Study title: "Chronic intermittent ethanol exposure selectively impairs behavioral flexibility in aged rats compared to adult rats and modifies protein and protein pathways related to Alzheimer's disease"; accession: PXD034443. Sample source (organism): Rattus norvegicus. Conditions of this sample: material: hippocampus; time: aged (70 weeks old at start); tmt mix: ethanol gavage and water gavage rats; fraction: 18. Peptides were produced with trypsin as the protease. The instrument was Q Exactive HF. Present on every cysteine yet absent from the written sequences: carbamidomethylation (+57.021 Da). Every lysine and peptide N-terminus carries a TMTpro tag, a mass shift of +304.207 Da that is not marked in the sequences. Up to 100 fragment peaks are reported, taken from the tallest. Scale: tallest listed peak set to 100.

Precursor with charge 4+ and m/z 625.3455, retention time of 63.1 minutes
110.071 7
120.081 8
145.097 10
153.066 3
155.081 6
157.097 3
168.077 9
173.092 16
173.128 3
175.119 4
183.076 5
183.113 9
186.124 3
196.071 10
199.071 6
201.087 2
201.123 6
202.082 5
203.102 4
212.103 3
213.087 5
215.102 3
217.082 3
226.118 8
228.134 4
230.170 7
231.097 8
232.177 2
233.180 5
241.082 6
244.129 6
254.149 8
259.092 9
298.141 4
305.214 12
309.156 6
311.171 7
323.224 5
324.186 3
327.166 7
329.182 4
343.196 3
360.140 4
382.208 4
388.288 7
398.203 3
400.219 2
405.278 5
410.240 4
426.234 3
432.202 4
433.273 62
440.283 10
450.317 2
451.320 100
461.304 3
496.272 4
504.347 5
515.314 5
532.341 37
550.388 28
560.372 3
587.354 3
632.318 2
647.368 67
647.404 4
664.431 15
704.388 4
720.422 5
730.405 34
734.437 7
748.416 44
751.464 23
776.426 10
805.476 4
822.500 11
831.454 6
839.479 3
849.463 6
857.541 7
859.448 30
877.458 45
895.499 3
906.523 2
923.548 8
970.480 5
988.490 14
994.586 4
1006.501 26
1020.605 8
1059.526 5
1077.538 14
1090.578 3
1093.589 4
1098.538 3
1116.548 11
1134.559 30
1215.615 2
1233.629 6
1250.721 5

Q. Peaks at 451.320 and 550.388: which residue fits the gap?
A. The step is 99.068; valine (V) has residue mass 99.068 and matches it.

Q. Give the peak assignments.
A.
  145.10 int(TA-CO)
  155.08 int(TA-H2O)
  157.10 int(GV)
  173.09 int(TA)
  173.13 int(VT-CO)
  183.08 int(EA-H2O)
  183.11 int(VT-H2O)
  199.07 int(DT-H2O)
  201.09 int(EA)
  201.12 int(VT)
  202.08 int(SN)
  203.10 int(TE-CO)
  213.09 int(TE-H2O)
  215.10 int(VD)
  217.08 int(DT)
  226.12 int(TAA-H2O)
  228.13 int(AGV)
  231.10 int(TE)
  241.08 int(EE-H2O)
  244.13 int(TAA)
  259.09 int(EE)
  305.21 intact tag
  343.20 int(VTAA)
  360.14 int(TEE)
  405.28 a1+
  433.27 b1+
  451.32 y1+
  504.35 a2+
  515.31 b2-NH3+
  532.34 b2+
  550.39 y2+
  647.37 b3+
  647.40 y3-NH3+
  664.43 y3+
  720.42 a4+
  730.41 b4-H2O+
  734.44 y4-NH3+
  748.42 b4+
  751.46 y4+
  805.48 y5-NH3+
  822.50 y5+
  849.46 a5+
  859.45 b5-H2O+
  877.46 b5+
  906.52 y6-NH3+
  923.55 y6+
  988.49 b6-H2O+
  994.59 y7+
  1006.50 b6+
  1059.53 b7-H2O+
  1077.54 b7+
  1116.55 b8-H2O+
  1134.56 b8+
  1215.62 b9-H2O+
  1233.63 b9+

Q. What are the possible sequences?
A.
1. QVDTEEAGVVTAATASNVK (99%)

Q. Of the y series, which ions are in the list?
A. y1, y2, y3, y4, y5, y6 and y7.

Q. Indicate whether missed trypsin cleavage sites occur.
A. Zero.